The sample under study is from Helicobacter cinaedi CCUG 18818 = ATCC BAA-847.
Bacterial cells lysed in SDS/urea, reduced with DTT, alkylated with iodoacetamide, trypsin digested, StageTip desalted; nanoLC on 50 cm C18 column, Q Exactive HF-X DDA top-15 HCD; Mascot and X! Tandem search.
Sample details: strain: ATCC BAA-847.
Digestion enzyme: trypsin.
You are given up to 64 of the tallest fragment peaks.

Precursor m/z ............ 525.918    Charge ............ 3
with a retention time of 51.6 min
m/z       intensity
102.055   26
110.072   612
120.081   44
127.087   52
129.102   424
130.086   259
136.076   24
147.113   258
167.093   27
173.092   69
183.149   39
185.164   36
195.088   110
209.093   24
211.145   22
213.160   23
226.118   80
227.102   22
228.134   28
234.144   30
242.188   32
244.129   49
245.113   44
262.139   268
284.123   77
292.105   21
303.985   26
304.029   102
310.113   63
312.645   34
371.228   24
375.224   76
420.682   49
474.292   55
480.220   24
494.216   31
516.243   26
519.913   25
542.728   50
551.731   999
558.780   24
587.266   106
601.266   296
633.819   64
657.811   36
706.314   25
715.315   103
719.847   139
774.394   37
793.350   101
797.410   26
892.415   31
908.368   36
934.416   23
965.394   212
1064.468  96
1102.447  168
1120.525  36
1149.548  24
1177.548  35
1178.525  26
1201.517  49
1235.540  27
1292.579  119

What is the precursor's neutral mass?
The value is 1574.732 Da, the product of (m/z − 1.00728) and 3.

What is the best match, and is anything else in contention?
HGDTGRSEFDVLDK
Probability correct: 0.99

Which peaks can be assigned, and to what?
immonium E: 102.055
immonium H: 110.072
immonium F: 120.081
y(1)-H2O+: 129.102
y(1)-NH3+: 130.086
y(1)+: 147.113
a(2)+: 167.093
internal VL-CO: 185.164
b(2)+: 195.088
internal VL: 213.160
y(2)-H2O+: 244.129
y(2)-NH3+: 245.113
y(2)+: 262.139
b(3)-H2O+: 292.105
b(3)+: 310.113
b(6)++: 312.645
y(3)+: 375.224
b(8)++: 420.682
y(4)+: 474.292
b(9)++: 494.216
prec-H2O+++: 519.913
b(10)-H2O++: 542.728
b(10)++: 551.731
b(11)++: 601.266
y(11)++: 633.819
b(12)++: 657.811
b(13)-H2O++: 706.314
b(13)++: 715.315
y(13)++: 719.847
b(10)+: 1102.447
b(11)+: 1201.517

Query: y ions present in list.
y1, y2, y3, y4, y11 and y13.

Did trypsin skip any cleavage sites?
1, located after R6.

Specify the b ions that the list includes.
b2, b3, b6, b8, b9, b10, b11, b12 and b13.

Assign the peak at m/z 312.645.
m/z 312.645 = b(6)++; the first 6 residues (HGDTGR), charge 2+.